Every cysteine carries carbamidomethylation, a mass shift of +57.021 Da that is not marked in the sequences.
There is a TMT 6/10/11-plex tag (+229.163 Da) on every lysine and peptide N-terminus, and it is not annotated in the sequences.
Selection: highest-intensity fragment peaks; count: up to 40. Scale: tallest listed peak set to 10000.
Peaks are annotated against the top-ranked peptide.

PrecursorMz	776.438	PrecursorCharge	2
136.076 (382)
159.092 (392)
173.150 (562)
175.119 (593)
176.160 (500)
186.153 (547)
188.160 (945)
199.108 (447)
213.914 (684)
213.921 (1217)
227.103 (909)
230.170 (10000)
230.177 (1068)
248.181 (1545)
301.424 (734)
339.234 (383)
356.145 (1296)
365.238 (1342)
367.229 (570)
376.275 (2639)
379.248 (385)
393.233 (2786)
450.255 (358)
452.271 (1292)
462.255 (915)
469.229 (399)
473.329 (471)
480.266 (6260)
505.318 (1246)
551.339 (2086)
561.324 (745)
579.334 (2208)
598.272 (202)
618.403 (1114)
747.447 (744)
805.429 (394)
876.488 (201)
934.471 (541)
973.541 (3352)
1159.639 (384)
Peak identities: 376.275 [y_1], 505.318 [y_2], 618.403 [y_3], 747.447 [y_4], 876.488 [y_5], 973.541 [y_6], 1159.639 [y_8], 393.233 [b_1], 480.266 [b_2], 579.334 [b_3], 805.429 [b_5], 934.471 [b_6], 462.255 [b_2-H2O], 561.324 [b_3-H2O], 365.238 [a_1], 452.271 [a_2], 551.339 [a_3], 199.108 [int. PE-CO], 227.103 [int. PE], 356.145 [int. PEE], 469.229 [int. PEEL], 598.272 [int. PEELE], 136.076 [Imm-Y], 230.170 [tag ion]
Proposed peptides: {"YSVPEELEK": 0.99}
Modified residues: only the fixed ones
Molecular formula: C65[13C]8H116N12[15N]2O22
Explained intensity: 79%
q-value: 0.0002

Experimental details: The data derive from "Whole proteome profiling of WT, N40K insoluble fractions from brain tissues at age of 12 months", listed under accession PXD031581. Origin (species): Mus musculus. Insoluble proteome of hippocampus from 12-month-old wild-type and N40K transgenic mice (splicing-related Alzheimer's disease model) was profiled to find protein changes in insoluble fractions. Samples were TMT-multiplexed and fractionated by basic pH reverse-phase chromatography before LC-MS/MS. Enzyme: trypsin. The mass spectrometer used was Q Exactive HF, with HCD as the fragmentation method.